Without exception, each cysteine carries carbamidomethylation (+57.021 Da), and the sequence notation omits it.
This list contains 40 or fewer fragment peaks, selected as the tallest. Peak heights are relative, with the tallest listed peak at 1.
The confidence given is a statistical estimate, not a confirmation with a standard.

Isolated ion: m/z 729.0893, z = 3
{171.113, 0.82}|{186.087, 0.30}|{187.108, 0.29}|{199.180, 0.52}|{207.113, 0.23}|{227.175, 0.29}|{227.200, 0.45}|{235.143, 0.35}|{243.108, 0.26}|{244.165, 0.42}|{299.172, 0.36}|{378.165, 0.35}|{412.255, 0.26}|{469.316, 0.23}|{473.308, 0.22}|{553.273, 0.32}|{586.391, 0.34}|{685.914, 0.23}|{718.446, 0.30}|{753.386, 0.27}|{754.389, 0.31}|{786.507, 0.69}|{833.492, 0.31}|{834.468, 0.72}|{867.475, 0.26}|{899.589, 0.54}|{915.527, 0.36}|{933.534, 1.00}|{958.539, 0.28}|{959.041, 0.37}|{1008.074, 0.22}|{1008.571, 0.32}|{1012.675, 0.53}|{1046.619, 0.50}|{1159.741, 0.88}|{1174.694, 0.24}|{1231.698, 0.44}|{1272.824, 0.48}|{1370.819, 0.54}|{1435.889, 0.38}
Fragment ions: 171.11 = b2, 244.17 = y2, 473.31 = y4, 586.39 = y5, 718.45 = y12²⁺, 786.51 = y7, 833.49 = y14²⁺, 899.59 = y8, 958.54 = y16²⁺, 959.04 = y16²⁺ M+1, 1008.07 = y17²⁺, 1008.57 = y17²⁺ M+1, 1012.68 = y9, 1159.74 = y10, 1272.82 = y11, 1435.89 = y12
Assignment: GIVSYTEYLFLLSILTKPK, probability 99%
Modifications: none
Calculated mass: 2184.2446 Da
Share of listed intensity explained: 44%
Source protein: Mitochondrial calcium uptake 3, isoform D (MICU3, A0A0B4KHF1)
Protein positions: 171-189
Species: Drosophila melanogaster
Precursor neutral mass: 2184.246 Da

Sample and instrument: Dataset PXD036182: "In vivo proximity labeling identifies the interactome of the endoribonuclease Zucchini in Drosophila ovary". Biological source: Drosophila melanogaster. Sample conditions: material: ovary; genotype: transgenic Zucchini-TurboID; treatment: bait: Zucchini-TurboID; extract: streptavidin-enriched biotinylated peptides. Proteins were proteolysed with trypsin. Recorded with HCD fragmentation (instrument: Orbitrap Eclipse).